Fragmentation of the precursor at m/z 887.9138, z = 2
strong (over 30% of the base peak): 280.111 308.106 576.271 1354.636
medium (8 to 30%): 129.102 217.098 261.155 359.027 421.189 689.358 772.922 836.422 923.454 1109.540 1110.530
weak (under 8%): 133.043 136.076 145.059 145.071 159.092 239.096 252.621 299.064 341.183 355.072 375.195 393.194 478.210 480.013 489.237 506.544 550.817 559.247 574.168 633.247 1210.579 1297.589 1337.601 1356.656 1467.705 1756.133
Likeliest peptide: C[Carbamidomethyl]FIGSTWSFISNNNK 99%
Mods: carbamidomethylation on C1
Formula: C79H115N21O24S
Explained intensity: 79%
Protein: Lipocalin-like domain-containing protein (SAMN05444388_103242, A0A1M5KWN4)
Protein positions: 71-85
Organism: Flavobacterium johnsoniae
Precursor neutral mass: 1773.813 Da
Stretches of unproven order: C1-F2, N14-K15
Fragment assignments: y2 = 261.16, y3 = 375.20, y4 = 489.24, y5 = 576.27, y6 = 689.36, y7 = 836.42, y8 = 923.45, y9 = 1109.54, y10 = 1210.58, y12 = 1354.64, y13 = 1467.71, b2 = 308.11, b3 = 421.19, b4 = 478.21, y1-H2O = 129.10, y5-NH3 = 559.25, y12-NH3 = 1337.60, a1 = 133.04, a2 = 280.11, a3 = 393.19, int GS = 145.06, imm(W) = 159.09

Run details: The sample was prepared from Flavobacterium johnsoniae. The sample: strain: CJ1827 (streptomycin-resistant derivative of ATCC 17061); material: cell lysate; medium: Casitone Yeast Extract (CYE); extract: anti-GFP co-immunoprecipitation after DSSO cross-linking. Protein cleavage by trypsin. The measurements were made on Q Exactive Plus. Charge deconvolution was applied to those fragments whose charge was readable.